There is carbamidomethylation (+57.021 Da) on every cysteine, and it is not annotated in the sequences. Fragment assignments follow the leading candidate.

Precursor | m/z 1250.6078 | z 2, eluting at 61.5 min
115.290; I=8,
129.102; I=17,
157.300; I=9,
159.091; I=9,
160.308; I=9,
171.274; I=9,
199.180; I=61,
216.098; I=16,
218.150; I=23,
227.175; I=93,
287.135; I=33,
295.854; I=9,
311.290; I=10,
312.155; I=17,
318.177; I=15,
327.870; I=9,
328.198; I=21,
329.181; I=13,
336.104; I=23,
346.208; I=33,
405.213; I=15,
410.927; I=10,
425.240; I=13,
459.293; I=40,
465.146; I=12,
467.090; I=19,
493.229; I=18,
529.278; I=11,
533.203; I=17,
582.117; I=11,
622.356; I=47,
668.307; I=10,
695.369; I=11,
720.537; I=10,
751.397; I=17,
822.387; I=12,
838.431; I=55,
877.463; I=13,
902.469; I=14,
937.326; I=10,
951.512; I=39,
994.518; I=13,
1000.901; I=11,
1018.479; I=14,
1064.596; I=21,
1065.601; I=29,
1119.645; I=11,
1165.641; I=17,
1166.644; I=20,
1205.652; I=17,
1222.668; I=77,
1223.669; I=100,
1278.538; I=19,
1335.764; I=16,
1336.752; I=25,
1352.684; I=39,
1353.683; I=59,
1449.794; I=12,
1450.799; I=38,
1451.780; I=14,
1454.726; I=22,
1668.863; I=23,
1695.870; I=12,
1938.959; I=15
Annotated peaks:
318.18 → y3 +GNK
695.37 → y6 +YTL
994.52 → y9 +GLE
1353.68 → y12 +PN[+0.9840]F
1454.73 → y13 +T
1668.86 → y15 +TL
216.10 → b2 +TN
287.14 → b3 +A
533.20 → b5 +MD
129.10 → y1-H2O
159.09 → imm(W)
First choice: TNAMDWITLTPN[+0.9840]FGLEYTLGNK
Assignment confidence: likely
Runners-up: none close

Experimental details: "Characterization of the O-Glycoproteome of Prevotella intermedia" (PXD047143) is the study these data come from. Taxonomy: Prevotella intermedia ATCC 25611 = DSM 20706. Sample conditions: strain: ATCC 25611. The proteins had been digested by trypsin. Analysis was carried out on Orbitrap Fusion Lumos.